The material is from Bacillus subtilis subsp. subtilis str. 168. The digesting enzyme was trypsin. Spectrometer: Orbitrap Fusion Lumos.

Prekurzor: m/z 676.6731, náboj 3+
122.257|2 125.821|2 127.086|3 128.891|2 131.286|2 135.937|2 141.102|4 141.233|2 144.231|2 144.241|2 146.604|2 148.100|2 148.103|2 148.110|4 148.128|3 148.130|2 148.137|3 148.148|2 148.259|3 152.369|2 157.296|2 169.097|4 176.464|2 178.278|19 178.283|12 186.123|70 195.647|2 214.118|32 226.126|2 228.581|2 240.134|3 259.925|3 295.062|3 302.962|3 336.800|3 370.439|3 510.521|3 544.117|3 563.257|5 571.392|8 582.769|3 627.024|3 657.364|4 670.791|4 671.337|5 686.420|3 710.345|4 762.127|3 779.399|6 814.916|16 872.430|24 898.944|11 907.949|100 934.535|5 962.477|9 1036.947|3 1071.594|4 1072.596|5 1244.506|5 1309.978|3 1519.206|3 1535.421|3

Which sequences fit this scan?
NVADAEDELHTFDALLVR, near certain

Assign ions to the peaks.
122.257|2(none) 125.821|2(none) 127.086|3(none) 128.891|2(none) 131.286|2(none) 135.937|2(none) 141.102|4(none) 141.233|2(none) 144.231|2(none) 144.241|2(none) 146.604|2(none) 148.100|2(none) 148.103|2(none) 148.110|4(none) 148.128|3(none) 148.130|2(none) 148.137|3(none) 148.148|2(none) 148.259|3(none) 152.369|2(none) 157.296|2(none) 169.097|4(none) 176.464|2(none) 178.278|19(none) 178.283|12(none) 186.123|70(a(2)) 195.647|2(none) 214.118|32(b(2)) 226.126|2(none) 228.581|2(none) 240.134|3(none) 259.925|3(none) 295.062|3(none) 302.962|3(none) 336.800|3(none) 370.439|3(none) 510.521|3(none) 544.117|3(none) 563.257|5(none) 571.392|8(y(5)) 582.769|3(none) 627.024|3(none) 657.364|4(y(11)++) 670.791|4(none) 671.337|5(none) 686.420|3(y(6)) 710.345|4(none) 762.127|3(none) 779.399|6(y(13)++) 814.916|16(y(14)++) 872.430|24(y(15)++) 898.944|11(y(16)-H2O++) 907.949|100(y(16)++) 934.535|5(y(8)) 962.477|9(none) 1036.947|3(none) 1071.594|4(y(9)) 1072.596|5(y(9) M+1) 1244.506|5(none) 1309.978|3(none) 1519.206|3(none) 1535.421|3(none)

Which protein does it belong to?
D-3-phosphoglycerate dehydrogenase (serA, P35136), residues 30 to 47.